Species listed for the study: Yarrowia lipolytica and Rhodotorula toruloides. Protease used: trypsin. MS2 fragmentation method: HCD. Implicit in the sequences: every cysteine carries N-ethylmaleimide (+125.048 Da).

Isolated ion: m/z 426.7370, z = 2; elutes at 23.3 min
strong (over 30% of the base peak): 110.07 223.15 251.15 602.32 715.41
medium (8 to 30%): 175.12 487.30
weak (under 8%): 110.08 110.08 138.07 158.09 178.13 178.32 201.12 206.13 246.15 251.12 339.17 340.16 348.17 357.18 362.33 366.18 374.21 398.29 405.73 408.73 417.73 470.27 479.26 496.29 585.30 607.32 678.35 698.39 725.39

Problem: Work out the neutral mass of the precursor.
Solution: Neutral mass: 851.459 Da; formula: (m/z − 1.00728) × 2.

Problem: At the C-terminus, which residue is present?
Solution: R, arginine.

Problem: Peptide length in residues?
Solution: It has 7 residues.

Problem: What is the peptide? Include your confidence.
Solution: HLDLQAR (0.99)

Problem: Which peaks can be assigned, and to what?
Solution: 602.32 -> y5, 110.07 -> imm. H, 715.41 -> y6, 223.15 -> a2, 251.15 -> b2, 487.30 -> y4, 175.12 -> y1, 348.17 -> b3-H2O, 366.18 -> b3, 417.73 -> precursor-H2O++, 607.32 -> b5, 357.18 -> y3-NH3, 374.21 -> y3, 585.30 -> y5-NH3, 158.09 -> y1-NH3, 479.26 -> b4, 246.15 -> y2, 470.27 -> y4-NH3, 698.39 -> y6-NH3, 678.35 -> b6

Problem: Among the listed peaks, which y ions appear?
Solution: y1, y2, y3, y4, y5 and y6.

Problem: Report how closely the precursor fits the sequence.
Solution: The calculated m/z is 426.7380, so the error is -2.2 ppm.